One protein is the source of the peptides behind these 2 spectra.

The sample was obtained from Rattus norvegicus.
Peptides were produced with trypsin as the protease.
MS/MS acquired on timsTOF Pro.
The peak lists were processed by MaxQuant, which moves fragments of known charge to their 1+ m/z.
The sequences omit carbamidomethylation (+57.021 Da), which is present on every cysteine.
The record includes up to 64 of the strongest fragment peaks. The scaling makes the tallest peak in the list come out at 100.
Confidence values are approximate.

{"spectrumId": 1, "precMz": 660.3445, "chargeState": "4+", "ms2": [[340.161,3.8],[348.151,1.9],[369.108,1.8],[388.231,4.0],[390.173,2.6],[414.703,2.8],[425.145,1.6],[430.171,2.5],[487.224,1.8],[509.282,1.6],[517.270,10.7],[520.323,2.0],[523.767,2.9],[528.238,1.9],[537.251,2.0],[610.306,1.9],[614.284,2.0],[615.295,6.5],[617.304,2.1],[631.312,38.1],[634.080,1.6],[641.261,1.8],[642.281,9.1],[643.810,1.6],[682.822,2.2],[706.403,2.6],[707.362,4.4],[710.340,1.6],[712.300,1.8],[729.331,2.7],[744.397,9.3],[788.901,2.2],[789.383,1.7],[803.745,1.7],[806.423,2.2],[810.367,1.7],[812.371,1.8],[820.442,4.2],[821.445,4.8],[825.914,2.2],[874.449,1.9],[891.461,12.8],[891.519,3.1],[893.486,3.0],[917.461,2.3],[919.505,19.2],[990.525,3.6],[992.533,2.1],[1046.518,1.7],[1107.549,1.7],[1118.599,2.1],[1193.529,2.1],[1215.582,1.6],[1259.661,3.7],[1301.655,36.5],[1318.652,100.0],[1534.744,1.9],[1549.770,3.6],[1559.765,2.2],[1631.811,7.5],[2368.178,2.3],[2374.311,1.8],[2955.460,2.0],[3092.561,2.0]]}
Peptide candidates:
1. VIGIHWGGVPNEFNGAVFINENVR: firm
Explained peaks: y5+ (631.31), b9+ (919.51), y7+ (891.46), y4+ (517.27), y6+ (744.40), b16-NH3+ (1631.81), b8+ (820.44), y3+ (388.23), b12+ (1259.66), y8+ (990.53), a9+ (891.52), internal FNGA (390.17), b6+ (706.40), b15-H2O+ (1559.77), y10+ (1118.60), y5-NH3+ (614.28), b5+ (520.32), b17++ (874.45), b15++ (789.38)

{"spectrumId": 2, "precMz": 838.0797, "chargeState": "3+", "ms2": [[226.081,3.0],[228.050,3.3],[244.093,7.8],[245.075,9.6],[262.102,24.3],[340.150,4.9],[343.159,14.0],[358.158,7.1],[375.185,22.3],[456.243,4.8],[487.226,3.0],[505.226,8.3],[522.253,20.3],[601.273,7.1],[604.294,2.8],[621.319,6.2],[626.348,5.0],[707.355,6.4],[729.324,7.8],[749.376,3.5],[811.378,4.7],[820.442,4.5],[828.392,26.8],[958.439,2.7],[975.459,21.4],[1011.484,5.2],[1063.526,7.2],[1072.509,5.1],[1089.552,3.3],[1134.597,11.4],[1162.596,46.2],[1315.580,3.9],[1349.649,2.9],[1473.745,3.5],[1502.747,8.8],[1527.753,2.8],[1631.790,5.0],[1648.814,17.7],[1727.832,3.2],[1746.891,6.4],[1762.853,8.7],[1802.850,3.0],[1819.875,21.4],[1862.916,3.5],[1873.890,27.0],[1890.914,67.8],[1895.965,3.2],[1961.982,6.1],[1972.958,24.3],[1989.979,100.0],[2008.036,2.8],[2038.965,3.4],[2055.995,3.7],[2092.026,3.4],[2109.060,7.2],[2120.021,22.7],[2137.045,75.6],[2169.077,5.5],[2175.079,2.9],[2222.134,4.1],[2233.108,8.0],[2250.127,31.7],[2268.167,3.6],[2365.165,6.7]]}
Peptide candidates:
1. NEVIGIHWGGVPNEFNGAVFINE: firm
Explained peaks: b11+ (1162.60), b18-H2O+ (1873.89), y2+ (262.10), b19-H2O+ (1972.96), b20-H2O+ (2120.02), y3+ (375.19), y4+ (522.25), b3+ (343.16), a11+ (1134.60), y2-NH3+ (245.08), b14+ (1502.75), y4-NH3+ (505.23), b21-H2O+ (2233.11), b2+ (244.09), b10+ (1063.53), y3-NH3+ (358.16), b22+ (2365.17), y5+ (621.32), b15-H2O+ (1631.79), b6+ (626.35), b4+ (456.24), y7+ (749.38), y19-H2O+ (2038.97), b17-H2O+ (1802.85), b2-H2O+ (226.08), y5-NH3+ (604.29)

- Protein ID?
  Glutamyl endopeptidase (sspA, P0C1U8, Staphylococcus aureus).

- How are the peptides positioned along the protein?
  NEVIGIHWGGVPNEFNGAVFINE (246-268), VIGIHWGGVPNEFNGAVFINENVR (248-271).

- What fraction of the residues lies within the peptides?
  26/336 residues (8%).